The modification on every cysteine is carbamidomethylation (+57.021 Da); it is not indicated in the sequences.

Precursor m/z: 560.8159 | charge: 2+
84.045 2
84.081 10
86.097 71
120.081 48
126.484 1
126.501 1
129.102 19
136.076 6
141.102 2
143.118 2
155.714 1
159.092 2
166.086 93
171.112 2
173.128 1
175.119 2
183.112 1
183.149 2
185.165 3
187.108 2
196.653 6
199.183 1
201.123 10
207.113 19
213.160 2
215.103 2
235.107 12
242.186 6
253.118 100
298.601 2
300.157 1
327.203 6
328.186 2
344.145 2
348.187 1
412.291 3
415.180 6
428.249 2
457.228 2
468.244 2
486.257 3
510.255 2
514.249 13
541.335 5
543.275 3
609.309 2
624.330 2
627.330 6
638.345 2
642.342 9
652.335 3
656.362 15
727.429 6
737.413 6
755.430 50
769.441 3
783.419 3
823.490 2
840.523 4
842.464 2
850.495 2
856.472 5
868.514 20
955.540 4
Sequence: LKGLEDVISF, probability 99%
Modified residues: none | Theoretical neutral mass: 1119.6176 Da | Precursor error: -0.3 ppm | Intensity explained: 78% | Cleavages seen: 7 of 9 | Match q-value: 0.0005 | From protein: Glutathione S-transferase omega-like 2 (SMACR_01776, A0A8S9A670) | Protein positions: 144-153 | Taxon: Sordaria macrospora
What each peak is:
84.045 2 imm E-H2O
84.081 10 imm K-NH3
86.097 71 imm L/I
120.081 48 imm F
126.484 1 n/a
126.501 1 n/a
129.102 19 n/a
136.076 6 n/a
141.102 2 n/a
143.118 2 int GL-CO
155.714 1 n/a
159.092 2 n/a
166.086 93 y1
171.112 2 int GL
173.128 1 int IS-CO
175.119 2 n/a
183.112 1 int IS-H2O
183.149 2 n/a
185.165 3 int VI-CO
187.108 2 int DV-CO
196.653 6 n/a
199.183 1 n/a
201.123 10 int IS
207.113 19 n/a
213.160 2 int VI
215.103 2 int DV
235.107 12 y2-H2O
242.186 6 b2
253.118 100 y2
298.601 2 n/a
300.157 1 int GLE
327.203 6 n/a
328.186 2 int DVI
344.145 2 int EDV
348.187 1 n/a
412.291 3 b4
415.180 6 int GLED
428.249 2 int KGLE
457.228 2 int LEDV
468.244 2 n/a
486.257 3 n/a
510.255 2 n/a
514.249 13 n/a
541.335 5 b5
543.275 3 n/a
609.309 2 n/a
624.330 2 n/a
627.330 6 n/a
638.345 2 b6-H2O
642.342 9 n/a
652.335 3 n/a
656.362 15 b6
727.429 6 n/a
737.413 6 b7-H2O
755.430 50 b7
769.441 3 n/a
783.419 3 n/a
823.490 2 n/a
840.523 4 a8
842.464 2 n/a
850.495 2 n/a
856.472 5 n/a
868.514 20 b8
955.540 4 b9

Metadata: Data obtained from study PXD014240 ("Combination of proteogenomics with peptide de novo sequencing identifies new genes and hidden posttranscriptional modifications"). Biological source: Sordaria macrospora. The sample: strain: R19027 (wild type); genotype: wild type; genome: PRJNA391581; material: mycelium; time: 7 days; medium: BMM liquid medium; method: trypsin digestion, pH 8. The protease here was trypsin.